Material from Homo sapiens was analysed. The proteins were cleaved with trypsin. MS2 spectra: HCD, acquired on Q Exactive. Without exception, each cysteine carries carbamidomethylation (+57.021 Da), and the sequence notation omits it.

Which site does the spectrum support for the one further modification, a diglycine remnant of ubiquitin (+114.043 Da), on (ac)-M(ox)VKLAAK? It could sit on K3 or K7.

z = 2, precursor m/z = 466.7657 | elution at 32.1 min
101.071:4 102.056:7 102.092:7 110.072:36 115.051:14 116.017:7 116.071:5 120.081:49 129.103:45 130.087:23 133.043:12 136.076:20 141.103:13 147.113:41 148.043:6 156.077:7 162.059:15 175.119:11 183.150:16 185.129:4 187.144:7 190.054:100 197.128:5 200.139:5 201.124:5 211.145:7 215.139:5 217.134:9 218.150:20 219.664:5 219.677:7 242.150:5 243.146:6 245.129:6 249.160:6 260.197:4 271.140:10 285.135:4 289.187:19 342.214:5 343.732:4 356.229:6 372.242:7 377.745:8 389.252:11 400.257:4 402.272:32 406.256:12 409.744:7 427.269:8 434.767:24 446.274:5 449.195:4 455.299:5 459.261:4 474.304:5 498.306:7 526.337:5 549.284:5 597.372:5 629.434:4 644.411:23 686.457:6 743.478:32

A fit to y(1) at 147.113, y(2) at 218.150 and y(4) at 402.272 is obtained with K3 and not with K7. It is on K3, making the peptide (ac)-M(ox)VK(gg)LAAK.

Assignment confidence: 0.99
Labelled peaks: y(1)-H2O 129.10 | y(1)-NH3 130.09 | y(1) 147.11 | a(1) 162.06 | b(1) 190.05 | y(2)-H2O 200.14 | y(2)-NH3 201.12 | y(2) 218.15 | y(3) 289.19 | y(6)²⁺ 372.24 | y(4) 402.27 | internal-K(gg)LA 427.27 | precursor-CH4SO²⁺ 434.77 | internal-VK(gg)L 455.30 | internal-K(gg)LAA 498.31 | internal-VK(gg)LA 526.34 | y(5) 644.41 | y(6) 743.48